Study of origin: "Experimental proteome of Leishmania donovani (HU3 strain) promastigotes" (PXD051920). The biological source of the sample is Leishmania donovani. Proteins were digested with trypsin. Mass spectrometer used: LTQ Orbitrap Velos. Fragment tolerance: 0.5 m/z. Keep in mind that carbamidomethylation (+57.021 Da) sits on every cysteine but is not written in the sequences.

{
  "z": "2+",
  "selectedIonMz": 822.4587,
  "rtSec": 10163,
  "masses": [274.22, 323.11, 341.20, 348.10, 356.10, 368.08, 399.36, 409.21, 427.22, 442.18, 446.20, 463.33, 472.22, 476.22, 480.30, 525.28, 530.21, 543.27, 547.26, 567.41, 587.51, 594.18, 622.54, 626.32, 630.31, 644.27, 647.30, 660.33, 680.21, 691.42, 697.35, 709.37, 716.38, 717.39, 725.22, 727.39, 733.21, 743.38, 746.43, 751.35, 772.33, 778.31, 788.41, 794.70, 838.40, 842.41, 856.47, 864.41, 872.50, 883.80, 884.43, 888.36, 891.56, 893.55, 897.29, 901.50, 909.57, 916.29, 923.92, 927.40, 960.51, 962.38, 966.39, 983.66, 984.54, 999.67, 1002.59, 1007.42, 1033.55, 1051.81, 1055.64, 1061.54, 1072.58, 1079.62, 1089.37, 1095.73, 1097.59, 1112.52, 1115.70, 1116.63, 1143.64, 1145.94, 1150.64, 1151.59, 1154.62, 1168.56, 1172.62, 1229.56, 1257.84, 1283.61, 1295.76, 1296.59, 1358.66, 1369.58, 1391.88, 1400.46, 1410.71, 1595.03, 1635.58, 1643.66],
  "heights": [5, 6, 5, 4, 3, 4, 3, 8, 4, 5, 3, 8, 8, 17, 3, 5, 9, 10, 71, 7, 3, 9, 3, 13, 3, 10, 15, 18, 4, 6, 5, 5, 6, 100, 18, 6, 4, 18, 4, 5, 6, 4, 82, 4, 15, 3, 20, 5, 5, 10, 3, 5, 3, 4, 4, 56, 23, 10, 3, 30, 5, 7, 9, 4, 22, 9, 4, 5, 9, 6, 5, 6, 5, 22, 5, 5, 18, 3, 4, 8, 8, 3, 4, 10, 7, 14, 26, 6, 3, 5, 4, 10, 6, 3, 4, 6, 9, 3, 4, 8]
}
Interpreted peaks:
y3 348.10
y4 476.22
y5 547.26
y6 660.33
y7 717.39
y8 788.41
y9 901.50
y11 1115.70
y12 1172.62
b5 472.22
b7 644.27
b8 743.38
b9 856.47
b10 927.40
b11 984.54
b12 1097.59
b13 1168.56
b14 1296.59
b15 1410.71
y5-NH3 530.21
y9-NH3 884.43
y12-H2O 1154.62
b4-H2O 341.20
b7-H2O 626.32
b9-H2O 838.40
b10-H2O 909.57
b12-H2O 1079.62
b13-H2O 1150.64
Likeliest peptide: SLSALGDVIAGLAQNSK 0.99
PTMs: none; Elemental formula: C70H122N20O25; Calculated monoisotopic mass: 1642.8890 Da; Cleavages seen: 11 of 16; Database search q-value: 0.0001; Neutral mass: 1642.903 Da; Residues the ladder does not order: S1-L5, S16-K17